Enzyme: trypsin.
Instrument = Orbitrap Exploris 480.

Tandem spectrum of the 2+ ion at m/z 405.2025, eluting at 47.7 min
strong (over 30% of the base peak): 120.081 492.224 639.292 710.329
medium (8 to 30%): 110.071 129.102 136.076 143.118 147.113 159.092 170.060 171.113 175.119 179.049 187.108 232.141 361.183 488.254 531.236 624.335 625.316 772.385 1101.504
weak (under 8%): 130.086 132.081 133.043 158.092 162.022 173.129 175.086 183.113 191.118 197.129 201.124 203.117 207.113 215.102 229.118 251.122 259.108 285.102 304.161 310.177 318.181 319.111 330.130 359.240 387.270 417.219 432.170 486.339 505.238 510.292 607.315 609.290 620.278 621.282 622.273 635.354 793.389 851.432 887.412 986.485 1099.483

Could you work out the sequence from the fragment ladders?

Precursor m/z = 405.2025, charge = 2+, neutral mass = 808.390 Da.

y-ion series, C-terminus onward, starting at 19.018 (water plus a proton):
y1 175.119: +156.101 = R
y2 232.141: +57.022 = G
y3 361.183: +129.042 = E
y4 492.224: +131.041 = M
y5 639.292: +147.068 = F
y6 710.329: +71.037 = A
Going from the last y ion to the whole peptide (MH+): 99.07 = V

b series, N-terminal end first, starting from the mass of a proton (1.007):
b2 171.113: +170.106 = a gap (could be A + V, or G + L/I, in either order)
b3 318.181: +147.068 = F

The matched peptide is VAFMEGR, calculated mass 808.390 Da.

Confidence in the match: 99%
Labelled peaks:
120.081	imm. F
143.118	a2
158.092	y1-NH3
171.113	b2
175.119	y1
232.141	y2
318.181	b3
361.183	y3
492.224	y4
621.282	y5-H2O
639.292	y5
710.329	y6